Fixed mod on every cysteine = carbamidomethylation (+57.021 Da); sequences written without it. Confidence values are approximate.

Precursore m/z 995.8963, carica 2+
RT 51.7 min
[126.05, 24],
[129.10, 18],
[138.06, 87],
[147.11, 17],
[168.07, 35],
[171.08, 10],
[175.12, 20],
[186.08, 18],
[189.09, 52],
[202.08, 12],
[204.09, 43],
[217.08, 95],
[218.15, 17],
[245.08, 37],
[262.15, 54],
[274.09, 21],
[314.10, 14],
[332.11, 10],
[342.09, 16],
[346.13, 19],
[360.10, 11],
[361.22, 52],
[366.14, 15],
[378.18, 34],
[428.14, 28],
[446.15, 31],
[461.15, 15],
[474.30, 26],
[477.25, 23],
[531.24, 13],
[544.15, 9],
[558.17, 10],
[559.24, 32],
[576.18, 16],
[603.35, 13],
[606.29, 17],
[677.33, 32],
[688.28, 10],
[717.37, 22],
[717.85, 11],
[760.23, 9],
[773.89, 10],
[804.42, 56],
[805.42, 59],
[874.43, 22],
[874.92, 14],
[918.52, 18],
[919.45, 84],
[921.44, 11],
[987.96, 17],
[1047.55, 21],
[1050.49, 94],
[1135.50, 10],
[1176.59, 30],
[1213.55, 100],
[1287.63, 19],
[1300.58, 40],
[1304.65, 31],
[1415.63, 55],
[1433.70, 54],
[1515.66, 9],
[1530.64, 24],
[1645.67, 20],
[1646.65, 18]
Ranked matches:
1. SEEDDN(deam)SYMDSNEIVSR [0.99]
Modifications: deamidation on N6; Calculated monoisotopic mass: 1989.7746 Da; Matched intensity: 49%; Cleavages seen: 14 of 16; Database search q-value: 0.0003; Organism: Dicentrarchus labrax
Annotated peaks:
m/z 175.12: y1+
m/z 189.09: a2+
m/z 202.08: SN internal
m/z 217.08: b2+
m/z 245.08: ED internal
m/z 262.15: y2+
m/z 342.09: EDD-H2O internal
m/z 346.13: b3+
m/z 360.10: EDD internal
m/z 361.22: y3+
m/z 446.15: DSNE internal
m/z 461.15: b4+
m/z 474.30: y4+
m/z 558.17: b5-H2O+
m/z 576.18: b5+
m/z 603.35: y5+
m/z 760.23: b7-H2O+
m/z 804.42: y7+
m/z 919.45: y8+
m/z 1050.49: y9+
m/z 1213.55: y10+
m/z 1300.58: y11+
m/z 1530.64: y13+
m/z 1645.67: y14+

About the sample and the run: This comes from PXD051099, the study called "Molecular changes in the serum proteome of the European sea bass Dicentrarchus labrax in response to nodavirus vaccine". The sample analysed here came from Dicentrarchus labrax. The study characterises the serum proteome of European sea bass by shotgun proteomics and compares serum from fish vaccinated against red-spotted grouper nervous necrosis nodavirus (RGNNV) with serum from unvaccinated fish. Recorded for this sample: material: blood serum. The protease used was trypsin. MS/MS acquired on Orbitrap Exploris 480.